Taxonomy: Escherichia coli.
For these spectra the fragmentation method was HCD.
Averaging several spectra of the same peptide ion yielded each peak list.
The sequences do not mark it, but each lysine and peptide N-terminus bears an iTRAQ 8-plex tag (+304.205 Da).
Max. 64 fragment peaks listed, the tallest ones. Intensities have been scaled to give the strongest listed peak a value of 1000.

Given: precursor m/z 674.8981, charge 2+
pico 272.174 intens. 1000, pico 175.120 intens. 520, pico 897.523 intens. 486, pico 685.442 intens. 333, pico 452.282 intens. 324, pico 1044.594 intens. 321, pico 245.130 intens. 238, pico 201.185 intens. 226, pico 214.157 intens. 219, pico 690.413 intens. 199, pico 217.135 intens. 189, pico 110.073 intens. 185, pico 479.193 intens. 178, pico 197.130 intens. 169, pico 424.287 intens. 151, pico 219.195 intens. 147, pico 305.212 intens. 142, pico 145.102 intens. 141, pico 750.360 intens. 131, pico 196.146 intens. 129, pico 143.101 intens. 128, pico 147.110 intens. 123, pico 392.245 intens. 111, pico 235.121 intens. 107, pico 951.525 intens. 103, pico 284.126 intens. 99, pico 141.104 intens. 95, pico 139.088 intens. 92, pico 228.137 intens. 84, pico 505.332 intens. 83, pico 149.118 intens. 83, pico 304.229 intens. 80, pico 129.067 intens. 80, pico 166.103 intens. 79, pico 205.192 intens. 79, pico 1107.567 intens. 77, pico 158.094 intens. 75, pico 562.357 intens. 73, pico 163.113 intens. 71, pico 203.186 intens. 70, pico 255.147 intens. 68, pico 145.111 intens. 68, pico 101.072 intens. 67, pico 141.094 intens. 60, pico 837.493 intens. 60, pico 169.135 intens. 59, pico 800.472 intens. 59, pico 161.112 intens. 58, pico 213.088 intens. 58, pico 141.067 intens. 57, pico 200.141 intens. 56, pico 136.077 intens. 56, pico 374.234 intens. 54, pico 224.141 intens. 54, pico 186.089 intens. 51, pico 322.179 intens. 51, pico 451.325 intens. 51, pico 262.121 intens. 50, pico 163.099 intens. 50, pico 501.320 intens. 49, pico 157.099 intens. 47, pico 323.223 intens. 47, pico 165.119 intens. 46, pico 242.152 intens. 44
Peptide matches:
1) FPDAINLVR (99%)
Modified residues: only the fixed ones | Elemental formula: C55[13C]7H101N16[15N]O16 | Monoisotopic mass: 1347.7817 Da | Explained intensity: 26%
Peaks accounted for:
  175.12 y1
  501.32 y4
  685.44 y6
  800.47 y7
  897.52 y8
  452.28 b1
  158.09 y1-NH3
  424.29 a1
  284.13 int PDA
  305.21 cleaved tag